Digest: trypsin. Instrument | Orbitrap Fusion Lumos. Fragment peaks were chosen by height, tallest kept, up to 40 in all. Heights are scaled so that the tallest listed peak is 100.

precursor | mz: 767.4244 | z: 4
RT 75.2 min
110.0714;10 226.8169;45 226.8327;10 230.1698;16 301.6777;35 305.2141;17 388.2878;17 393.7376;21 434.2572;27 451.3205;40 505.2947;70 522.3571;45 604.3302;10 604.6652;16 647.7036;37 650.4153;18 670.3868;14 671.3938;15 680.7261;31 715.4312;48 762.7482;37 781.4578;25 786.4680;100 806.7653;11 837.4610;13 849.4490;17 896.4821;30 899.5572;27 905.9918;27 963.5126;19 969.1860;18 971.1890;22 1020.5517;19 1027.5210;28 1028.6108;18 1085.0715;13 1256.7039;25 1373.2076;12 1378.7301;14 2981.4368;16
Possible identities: {"[TMTpro]-EAPLAIELDHDK[TMTpro]VMN[Deamidated]MQAK[TMTpro]": 0.99}
Chemical formula: C116[13C]21H227N27[15N]6O40S2
Theoretical neutral mass: 3065.6711 Da
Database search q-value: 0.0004
Order not fixed by the main ion series: P3-L4, E7-L8, D11-K12
Assigned peaks: 110.0714 is imm(H) | 305.2141 is tag ion | 434.2572 is b_1 | 451.3205 is y_1 | 505.2947 is b_2 | 522.3571 is y_2 | 604.3302 is y_10^3 | 604.6652 is y_10^3 13C | 647.7036 is b_12^3 | 650.4153 is y_3 | 680.7261 is b_13^3 | 715.4312 is b_4 | 762.7482 is b_15^3 | 781.4578 is y_4 | 786.4680 is b_5 | 837.4610 is y_9^2 | 896.4821 is y_5 | 899.5572 is b_6 | 905.9918 is y_10^2 | 963.5126 is y_11^2 | 1027.5210 is y_6 | 1256.7039 is b_9